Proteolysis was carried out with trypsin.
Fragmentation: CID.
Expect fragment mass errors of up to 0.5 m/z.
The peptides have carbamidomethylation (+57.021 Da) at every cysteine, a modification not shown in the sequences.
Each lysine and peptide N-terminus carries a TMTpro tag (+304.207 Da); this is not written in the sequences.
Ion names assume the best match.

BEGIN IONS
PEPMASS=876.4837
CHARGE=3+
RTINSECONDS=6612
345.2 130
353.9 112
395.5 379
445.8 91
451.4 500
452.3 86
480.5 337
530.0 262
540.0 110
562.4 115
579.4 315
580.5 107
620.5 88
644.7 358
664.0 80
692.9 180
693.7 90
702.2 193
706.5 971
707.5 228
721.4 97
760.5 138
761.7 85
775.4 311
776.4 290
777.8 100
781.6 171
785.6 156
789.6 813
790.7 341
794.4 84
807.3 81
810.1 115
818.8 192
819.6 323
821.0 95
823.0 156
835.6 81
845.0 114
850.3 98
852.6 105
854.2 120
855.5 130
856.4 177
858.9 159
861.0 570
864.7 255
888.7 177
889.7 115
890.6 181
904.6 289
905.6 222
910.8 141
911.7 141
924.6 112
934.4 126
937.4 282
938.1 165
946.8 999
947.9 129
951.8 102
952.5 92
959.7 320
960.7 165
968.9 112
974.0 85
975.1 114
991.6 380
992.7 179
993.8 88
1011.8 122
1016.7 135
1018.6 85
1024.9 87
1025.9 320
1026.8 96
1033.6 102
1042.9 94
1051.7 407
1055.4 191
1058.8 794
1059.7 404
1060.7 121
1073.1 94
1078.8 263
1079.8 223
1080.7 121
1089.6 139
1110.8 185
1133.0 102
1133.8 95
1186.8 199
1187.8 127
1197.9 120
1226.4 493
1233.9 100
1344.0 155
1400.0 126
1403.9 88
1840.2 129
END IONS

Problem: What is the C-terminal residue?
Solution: Lysine, i.e. K.

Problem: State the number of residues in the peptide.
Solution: It has 18 residues.

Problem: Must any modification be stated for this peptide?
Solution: No, none.

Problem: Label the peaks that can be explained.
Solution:
451.4,y1 +K
579.4,y2 +Q
789.6,y4 +PL
395.5,y4++
904.6,y5 +D
991.6,y6 +S
1078.8,y7 +S
540.0,y7++
721.4,y10++ +TDF
785.6,y11++ +Q
760.5,b4
888.7,b5 +Q
959.7,b6 +A
480.5,b6++
1058.8,b7 +V
1186.8,b8 +Q
644.7,b9++ +T
702.2,b10++ +D
775.4,b11++ +F
562.4,y2-NH3
810.1,b12-H2O++
452.3,y1 M+1
580.5,y2 M+1
790.7,y4 M+1
889.7,b5 M+1
960.7,b6 M+1
992.7,y6 M+1
1059.7,b7 M+1
1079.8,y7 M+1
1187.8,b8 M+1

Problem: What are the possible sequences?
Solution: VENLQAVQTDFSSDPLQK
How sure: 0.99